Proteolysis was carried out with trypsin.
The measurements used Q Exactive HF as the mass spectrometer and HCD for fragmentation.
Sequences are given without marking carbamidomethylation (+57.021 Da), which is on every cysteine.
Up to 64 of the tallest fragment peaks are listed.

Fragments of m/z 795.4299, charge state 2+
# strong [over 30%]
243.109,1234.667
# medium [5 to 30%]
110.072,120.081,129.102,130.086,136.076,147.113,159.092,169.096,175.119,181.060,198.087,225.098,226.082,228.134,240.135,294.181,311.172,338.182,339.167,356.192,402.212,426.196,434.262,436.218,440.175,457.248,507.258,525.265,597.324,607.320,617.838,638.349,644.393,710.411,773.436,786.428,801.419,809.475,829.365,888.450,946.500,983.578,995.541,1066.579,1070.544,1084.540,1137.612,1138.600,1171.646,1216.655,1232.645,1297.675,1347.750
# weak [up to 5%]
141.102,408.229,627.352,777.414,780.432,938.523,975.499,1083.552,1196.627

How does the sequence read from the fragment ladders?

The precursor at m/z 795.4299 with charge 2+ has a neutral mass of 1588.845 Da.

y ions: C-terminus first, starting mass water plus a proton (19.018):
y1 147.113: +128.095 = K
y(n) 434.262: +287.149 = a gap that could be M + R
y(n) 597.324: +163.062 = Y
y(n) 710.411: +113.087 = L/I
y(n) 809.475: +99.064 = V
y(n) 938.523: +129.048 = E
y(n) 995.541: +57.018 = G
y(n) 1066.579: +71.038 = A
y(n) 1137.612: +71.033 = A
y(n) 1234.667: +97.055 = P
y(n) 1347.750: +113.083 = L/I
The last y ion falls 242.10 short of MH+, which corresponds to a gap that could be N + Q

From a start of one proton (1.007), the b ions read from the N-terminal end:
b2 243.109: +242.102 = a gap that could be N + Q
b3 356.192: +113.083 = L/I

Together the steps give [242.102 Da]LPAAGEVLY[287.149 Da]K, with each open stretch written as its mass. I and L are not distinguished.

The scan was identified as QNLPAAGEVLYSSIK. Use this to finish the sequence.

Gap 242.102 -> QN (242.102)
Gap 287.149 -> SSI (287.148)
Peptide mass: 1588.846 Da (calculated).

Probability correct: 99%
Explained peaks:
129.10 y1-18
130.09 y1-17
136.08 imm. Y
141.10 internal PA-28
147.11 y1
169.10 internal PA
225.10 b2-18
226.08 b2-17
228.13 internal NL
240.14 internal PAA
243.11 b2
338.18 b3-18
339.17 b3-17
356.19 b3
426.20 internal PAAGE
434.26 y4
436.22 b4-17
507.26 b5-17
525.27 internal PAAGEV
597.32 y5
617.84 y12^2
710.41 y6
786.43 prec-18^2
809.48 y7
938.52 y8
995.54 y9
1066.58 y10
1137.61 y11
1216.66 y12-18
1234.67 y12
1347.75 y13